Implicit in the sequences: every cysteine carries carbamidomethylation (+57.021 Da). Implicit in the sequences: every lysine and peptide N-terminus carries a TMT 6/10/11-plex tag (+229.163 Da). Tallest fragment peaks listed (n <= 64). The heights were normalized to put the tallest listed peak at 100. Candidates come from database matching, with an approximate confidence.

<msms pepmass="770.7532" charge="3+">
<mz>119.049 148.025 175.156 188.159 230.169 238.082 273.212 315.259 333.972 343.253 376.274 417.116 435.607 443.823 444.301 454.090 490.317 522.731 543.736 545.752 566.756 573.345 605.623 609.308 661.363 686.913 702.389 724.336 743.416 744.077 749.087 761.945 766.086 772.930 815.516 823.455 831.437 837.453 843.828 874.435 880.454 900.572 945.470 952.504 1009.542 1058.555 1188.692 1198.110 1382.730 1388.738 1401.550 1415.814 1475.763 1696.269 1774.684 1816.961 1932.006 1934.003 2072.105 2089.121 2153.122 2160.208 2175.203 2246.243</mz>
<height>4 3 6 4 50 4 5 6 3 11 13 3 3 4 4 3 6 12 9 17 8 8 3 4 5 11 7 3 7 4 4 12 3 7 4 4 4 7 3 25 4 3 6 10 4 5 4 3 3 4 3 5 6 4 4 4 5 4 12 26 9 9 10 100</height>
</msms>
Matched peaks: intact tag (230.169), a1 (315.259), b1 (343.253), y1 (376.274), b2 (444.301), y2 (490.317), b3 (573.345), b4 (702.389), b10(2+) (772.930), y5-64 (831.437), b11(2+) (837.453), b6 (874.435), b7 (945.470), b8 (1058.555), y6-64 (1188.692), b9 (1415.814)
Top hit: LTEEGDALKEEM(+15.99)NK (near certain)
PTMs: oxidation on M12 | Elemental formula: C90[13C]12H171N20[15N]3O34S | Calculated mass: 2309.2393 Da | Intensity explained: 31%

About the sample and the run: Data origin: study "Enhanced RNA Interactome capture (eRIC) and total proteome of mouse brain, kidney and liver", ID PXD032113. In terms of species, the sample is from Mus musculus. The sample: strain: C57BL/6J; genotype: wild type. The protease used was trypsin. Measured on Orbitrap Fusion Lumos.